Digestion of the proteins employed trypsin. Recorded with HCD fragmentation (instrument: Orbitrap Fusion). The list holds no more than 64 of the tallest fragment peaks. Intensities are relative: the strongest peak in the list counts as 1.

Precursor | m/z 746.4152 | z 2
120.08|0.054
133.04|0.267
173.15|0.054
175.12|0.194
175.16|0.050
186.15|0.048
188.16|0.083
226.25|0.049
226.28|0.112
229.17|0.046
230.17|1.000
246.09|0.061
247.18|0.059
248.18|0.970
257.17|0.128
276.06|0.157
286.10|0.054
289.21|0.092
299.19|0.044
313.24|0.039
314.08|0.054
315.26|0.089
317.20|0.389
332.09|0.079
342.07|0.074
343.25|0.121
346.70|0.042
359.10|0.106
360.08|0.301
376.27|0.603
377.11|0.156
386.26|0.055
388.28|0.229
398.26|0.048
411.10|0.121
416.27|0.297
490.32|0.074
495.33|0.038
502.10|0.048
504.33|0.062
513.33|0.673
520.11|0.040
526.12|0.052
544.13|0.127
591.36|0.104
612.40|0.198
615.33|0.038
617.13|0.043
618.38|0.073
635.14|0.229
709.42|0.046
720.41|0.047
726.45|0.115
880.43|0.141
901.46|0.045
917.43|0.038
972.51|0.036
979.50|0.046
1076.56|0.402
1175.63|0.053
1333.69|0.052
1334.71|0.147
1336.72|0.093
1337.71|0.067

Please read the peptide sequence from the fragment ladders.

The precursor has m/z 746.4152 and charge 2+, which gives a neutral mass of 1490.816 Da.

y-ion series, C-terminus onward, starting at 19.018 (water plus a proton):
y1 376.27: +357.25 = K(+229.16)
y2 504.33: +128.06 = Q
y3 591.36: +87.03 = S
y4 720.41: +129.05 = E
y5 880.43: +160.02 = C(+57.02)
y6 979.50: +99.07 = V
y7 1076.56: +97.06 = P
y8 1175.63: +99.07 = V
From the last y ion up to MH+: 316.19 = S with the terminal +229.16

Start at 1.007 (a proton) and follow the b series from the N-terminus:
b1 317.20: +316.19 = S with the terminal +229.16
b2 416.27: +99.07 = V
b4 612.40: +196.13 = tentatively P + V, order unknown
b6 901.46: +289.06 = tentatively C(+57.02) + E, order unknown
MH+ minus water minus the last b ion: 572.35 = an unread stretch

matched_peptide = [TMT6plex]-SVPVC[Carbamidomethyl]ESQK[TMT6plex]; calculated_mass = 1490.817 Da.

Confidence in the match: high
What each peak is:
* 376.27 = y1 +K[TMT6plex]
* 504.33 = y2 +Q
* 591.36 = y3 +S
* 720.41 = y4 +E
* 880.43 = y5 +C[Carbamidomethyl]
* 979.50 = y6 +V
* 1076.56 = y7 +P
* 1175.63 = y8 +V
* 317.20 = b1 +[TMT6plex]-S
* 416.27 = b2 +V
* 612.40 = b4 +PV
* 901.46 = b6 +C[Carbamidomethyl]E
* 398.26 = b2-18
* 289.21 = a1
* 388.28 = a2
* 359.10 = C[Carbamidomethyl]ES-18 internal
* 377.11 = C[Carbamidomethyl]ES internal
* 133.04 = Imm-C(cam)
* 230.17 = whole tag